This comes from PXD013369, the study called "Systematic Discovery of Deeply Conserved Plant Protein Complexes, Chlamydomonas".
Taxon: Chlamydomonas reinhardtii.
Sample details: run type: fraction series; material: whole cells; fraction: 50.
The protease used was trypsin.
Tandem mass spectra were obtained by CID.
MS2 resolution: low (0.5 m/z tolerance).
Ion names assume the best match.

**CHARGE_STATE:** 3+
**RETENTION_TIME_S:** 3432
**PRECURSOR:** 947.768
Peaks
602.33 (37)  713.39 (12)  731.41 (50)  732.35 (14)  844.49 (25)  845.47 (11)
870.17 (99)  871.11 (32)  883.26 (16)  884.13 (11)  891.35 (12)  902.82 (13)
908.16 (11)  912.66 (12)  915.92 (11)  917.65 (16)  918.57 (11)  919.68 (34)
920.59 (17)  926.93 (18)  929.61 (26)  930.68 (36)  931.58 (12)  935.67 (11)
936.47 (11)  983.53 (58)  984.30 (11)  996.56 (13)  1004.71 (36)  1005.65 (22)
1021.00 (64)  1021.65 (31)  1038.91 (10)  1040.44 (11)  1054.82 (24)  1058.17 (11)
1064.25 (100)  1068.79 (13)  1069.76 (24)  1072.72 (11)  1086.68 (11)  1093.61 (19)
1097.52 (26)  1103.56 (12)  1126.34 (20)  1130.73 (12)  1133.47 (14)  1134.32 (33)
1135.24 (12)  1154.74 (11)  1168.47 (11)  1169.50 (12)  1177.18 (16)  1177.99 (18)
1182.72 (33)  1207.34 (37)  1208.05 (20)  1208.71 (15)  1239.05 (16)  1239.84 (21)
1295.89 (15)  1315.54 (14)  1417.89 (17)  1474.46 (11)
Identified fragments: 870.17 = y14²⁺, 1207.34 = y20²⁺, 1004.71 = y17²⁺, 919.68 = y15²⁺, 1097.52 = y8, 1315.54 = y10, 1133.47 = y19²⁺, 1103.56 = b10, 1168.47 = y9
Matches:
1) IDSIM[Oxidation]EELGVPVQVFAC[Carbamidomethyl]TMDDHYR, very likely, 90%
Calculated monoisotopic mass: 2840.2819 Da
Source protein: Crossover junction endonuclease MUS81-like HHH domain-containing protein (CHLRE_09g388726v5, A0A2K3DDZ0)
Neutral mass: 2840.282 Da